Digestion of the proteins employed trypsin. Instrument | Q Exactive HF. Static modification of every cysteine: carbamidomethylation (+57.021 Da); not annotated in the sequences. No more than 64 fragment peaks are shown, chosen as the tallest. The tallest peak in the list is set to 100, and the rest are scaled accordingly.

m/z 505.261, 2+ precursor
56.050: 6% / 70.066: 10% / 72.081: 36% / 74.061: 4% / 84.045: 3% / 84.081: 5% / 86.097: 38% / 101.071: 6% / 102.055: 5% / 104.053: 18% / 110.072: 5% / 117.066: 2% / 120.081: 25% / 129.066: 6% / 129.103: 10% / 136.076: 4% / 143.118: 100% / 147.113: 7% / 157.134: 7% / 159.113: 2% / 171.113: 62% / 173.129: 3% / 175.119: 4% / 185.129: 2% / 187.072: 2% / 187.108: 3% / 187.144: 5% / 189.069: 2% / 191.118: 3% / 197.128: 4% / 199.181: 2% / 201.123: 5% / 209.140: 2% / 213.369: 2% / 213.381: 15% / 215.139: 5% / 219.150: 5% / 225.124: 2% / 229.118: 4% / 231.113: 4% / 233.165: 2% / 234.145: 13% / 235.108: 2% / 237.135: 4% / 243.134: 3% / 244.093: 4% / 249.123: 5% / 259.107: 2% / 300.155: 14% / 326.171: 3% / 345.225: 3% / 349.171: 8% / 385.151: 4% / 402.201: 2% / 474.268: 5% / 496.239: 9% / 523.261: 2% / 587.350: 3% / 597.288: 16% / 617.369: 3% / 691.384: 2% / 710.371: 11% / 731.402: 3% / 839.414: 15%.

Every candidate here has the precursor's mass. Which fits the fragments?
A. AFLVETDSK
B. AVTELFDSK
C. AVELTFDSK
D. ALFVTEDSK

AVELTFDSK, labeled C. Match counts for b and y ions: 3 for A, 6 for B, 9 for C and 4 for D.

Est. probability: 0.90
Assigned peaks:
| m/z | ion |
|---|---|
| 72.08 | V immonium |
| 74.06 | T immonium |
| 84.05 | E-H2O immonium |
| 84.08 | K-NH3 immonium |
| 86.10 | L/I immonium |
| 102.06 | E immonium |
| 120.08 | F immonium |
| 129.10 | y1-H2O |
| 143.12 | a2 |
| 147.11 | y1 |
| 171.11 | b2 |
| 187.14 | int LT-CO |
| 197.13 | int LT-H2O |
| 201.12 | int VE-CO |
| 215.14 | int LT |
| 225.12 | int EL-H2O |
| 229.12 | int VE |
| 231.11 | int TF-H2O |
| 234.15 | y2 |
| 243.13 | int EL |
| 249.12 | int TF |
| 300.16 | b3 |
| 349.17 | y3 |
| 496.24 | y4 |
| 597.29 | y5 |
| 710.37 | y6 |
| 839.41 | y7 |